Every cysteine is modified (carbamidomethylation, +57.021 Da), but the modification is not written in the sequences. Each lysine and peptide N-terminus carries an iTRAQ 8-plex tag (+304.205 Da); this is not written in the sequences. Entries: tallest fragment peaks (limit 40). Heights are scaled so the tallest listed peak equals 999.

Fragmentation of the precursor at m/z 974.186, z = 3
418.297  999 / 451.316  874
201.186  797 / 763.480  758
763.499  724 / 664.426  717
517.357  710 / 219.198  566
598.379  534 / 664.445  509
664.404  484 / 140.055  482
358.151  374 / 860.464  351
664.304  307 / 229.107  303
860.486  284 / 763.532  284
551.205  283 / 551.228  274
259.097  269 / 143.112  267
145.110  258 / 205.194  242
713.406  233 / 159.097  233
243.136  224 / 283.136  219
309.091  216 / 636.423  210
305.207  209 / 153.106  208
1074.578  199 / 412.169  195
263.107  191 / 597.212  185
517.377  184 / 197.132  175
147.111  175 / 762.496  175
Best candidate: LVFVPEDGESPMELDVFNFK (confidence 90%)
PTMs: only the fixed ones; Formula: C121[13C]14H206N28[15N]2O39S; Calculated mass: 2919.5190 Da; Explained intensity: 32%; Backbone bonds with an ion: 6 of 19; Protein match: Isocitrate dehydrogenase [NADP] (Ahy_A05g023459, A0A445D3E3); Taxon: Arachis hypogaea
Peak annotations:
451.316	y1
598.379	y2
418.297	b1
517.357	b2
664.426	b3
763.499	b4
636.423	a3

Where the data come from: Source organism: Arachis hypogaea. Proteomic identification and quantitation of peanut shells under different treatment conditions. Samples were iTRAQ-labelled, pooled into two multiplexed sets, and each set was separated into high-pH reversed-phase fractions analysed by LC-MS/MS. Sample details: run type: fraction series; material: shell; extract: high-pH reversed-phase peptide fraction; itraq channels: mixed treatment conditions. The peptides come from proteins digested with trypsin. Instrument of acquisition: TripleTOF 5600.